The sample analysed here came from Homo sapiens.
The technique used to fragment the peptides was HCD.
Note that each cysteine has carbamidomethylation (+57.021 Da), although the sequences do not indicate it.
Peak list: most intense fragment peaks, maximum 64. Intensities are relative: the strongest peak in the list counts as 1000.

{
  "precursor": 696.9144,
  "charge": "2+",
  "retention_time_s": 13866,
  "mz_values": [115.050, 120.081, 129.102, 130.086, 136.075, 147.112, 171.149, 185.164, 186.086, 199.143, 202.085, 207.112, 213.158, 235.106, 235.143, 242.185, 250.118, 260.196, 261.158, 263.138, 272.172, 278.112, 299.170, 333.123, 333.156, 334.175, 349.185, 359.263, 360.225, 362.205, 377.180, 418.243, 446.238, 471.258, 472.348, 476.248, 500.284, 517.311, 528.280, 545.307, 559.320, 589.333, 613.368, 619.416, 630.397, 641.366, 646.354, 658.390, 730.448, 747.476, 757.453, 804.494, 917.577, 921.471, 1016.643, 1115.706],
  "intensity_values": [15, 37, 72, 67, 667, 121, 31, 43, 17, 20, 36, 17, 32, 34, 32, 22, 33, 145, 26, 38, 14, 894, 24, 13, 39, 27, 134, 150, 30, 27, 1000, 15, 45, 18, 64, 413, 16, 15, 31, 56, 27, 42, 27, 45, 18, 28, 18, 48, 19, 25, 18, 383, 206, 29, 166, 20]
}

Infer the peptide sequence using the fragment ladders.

Taking the precursor at m/z 696.9144 with its charge of 2+, we get a neutral mass of 1391.814 Da.

y-ion series, C-terminus onward, starting at 19.018 (water plus a proton):
y1 147.112: +128.094 = K
y2 260.196: +113.084 = L/I
y3 359.263: +99.067 = V
y4 472.348: +113.085 = L/I
y5 619.416: +147.068 = F
y6 747.476: +128.060 = Q
y7 804.494: +57.018 = G
y8 917.577: +113.083 = L/I
y9 1016.643: +99.066 = V
y10 1115.706: +99.063 = V
Interval from the last y ion to the full peptide (MH+): 277.12 = tentatively N + Y, order unknown

b series, reading in from the N-terminus, initial value a proton (1.007):
b? 115.050: +114.043 = a gap consistent with N, or G + G
b? 278.112: +163.062 = Y
b? 377.180: +99.068 = V
b? 476.248: +99.068 = V
b? 589.333: +113.085 = L/I
b? 646.354: +57.021 = G
b? 921.471: +275.117 = tentatively F + Q, or K + M(+15.99), order unknown

That gives [gap 114.043]YVVLGQFLVLK; these steps do not settle the rest. Read L as L or I.

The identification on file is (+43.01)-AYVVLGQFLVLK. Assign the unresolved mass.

114.043 Da is (+43.01)-A, whose residues add up to 114.043.
Its calculated mass is 1391.818 Da, and the precursor gives 1391.814.

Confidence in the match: secure
Explained peaks:
115.050	b1
120.081	immonium F
129.102	y1-H2O
130.086	y1-NH3
136.075	immonium Y
147.112	y1
171.149	int(VV-CO)
185.164	int(VL-CO)
186.086	int(GQ)
199.143	int(VV)
213.158	int(VL)
235.143	int(YV-CO)
242.185	y2-H2O
250.118	a2
260.196	y2
261.158	int(FL)
263.138	int(YV)
278.112	b2
299.170	int(LGQ)
333.156	int(GQF)
349.185	a3
359.263	y3
360.225	int(FLV)
362.205	int(YVV)
377.180	b3
446.238	int(LGQF)
472.348	y4
476.248	b4
589.333	b5
619.416	y5
646.354	b6
730.448	y6-NH3
747.476	y6
804.494	y7
917.577	y8
921.471	b8
1016.643	y9
1115.706	y10